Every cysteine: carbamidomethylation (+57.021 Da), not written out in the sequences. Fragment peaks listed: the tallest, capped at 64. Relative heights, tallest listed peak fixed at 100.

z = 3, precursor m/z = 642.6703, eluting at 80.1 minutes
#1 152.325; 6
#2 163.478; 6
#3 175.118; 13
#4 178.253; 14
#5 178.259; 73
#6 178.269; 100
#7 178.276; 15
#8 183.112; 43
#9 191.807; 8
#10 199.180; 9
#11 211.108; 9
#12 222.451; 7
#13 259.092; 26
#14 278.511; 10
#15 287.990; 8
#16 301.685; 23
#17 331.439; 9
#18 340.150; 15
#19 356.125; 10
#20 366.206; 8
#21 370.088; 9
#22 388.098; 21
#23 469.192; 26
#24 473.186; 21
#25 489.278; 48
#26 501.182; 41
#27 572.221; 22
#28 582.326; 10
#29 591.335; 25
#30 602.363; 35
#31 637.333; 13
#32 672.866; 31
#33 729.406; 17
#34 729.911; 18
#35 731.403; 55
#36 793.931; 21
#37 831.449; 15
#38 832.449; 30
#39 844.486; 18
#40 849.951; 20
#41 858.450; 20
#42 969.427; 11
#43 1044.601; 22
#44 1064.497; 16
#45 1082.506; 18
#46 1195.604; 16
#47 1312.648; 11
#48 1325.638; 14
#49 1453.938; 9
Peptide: [-17.0265]-QVEELYHSLLELGEKR
Estimated confidence: very high, 99%
Mods: cyclisation to pyroglutamate on the N-terminus | Formula: C86H136N22O28 | Mass error: -0.2 ppm | Matched intensity: 52% | Backbone bonds with an ion: 12 of 15 | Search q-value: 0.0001 | Measured neutral mass: 1924.989 Da
Identified fragments:
  731.403 y6
  489.278 y4
  183.112 a2
  602.363 y5
  672.866 y11++
  259.092 internal EE
  469.192 b4
  591.335 y10++
  301.685 y5++
  1044.601 y9
  793.931 y13++
  858.450 y14++
  844.486 y7
  1082.506 b9
  729.911 y12++ M+1
  729.406 y12++
  1195.604 b10
  1064.497 b9-H2O
  340.150 b3
  175.118 y1
  969.427 b8
  582.326 y10-H2O++
  211.108 b2
  366.206 y6++

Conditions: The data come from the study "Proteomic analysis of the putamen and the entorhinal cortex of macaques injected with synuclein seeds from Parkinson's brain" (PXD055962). Baboons were injected in the striatum with small or large alpha-synuclein proteopathic seeds purified from Parkinson's disease brains to study prion-like spreading in primates. Proteomics of the putamen (local) and entorhinal cortex (distant) was performed to assess temporal and spatial responses to seed injection. Putamen and entorhinal cortex patches lysed in RIPA; 5 µg protein short SDS-PAGE, in-gel trypsin digestion, peptide extraction; label-free LC-MS/MS on Orbitrap Fusion Lumos. Sample details: organism: Papio (baboon). For digestion, trypsin was used. Fragmentation was carried out by HCD, with Orbitrap Fusion Lumos as the instrument.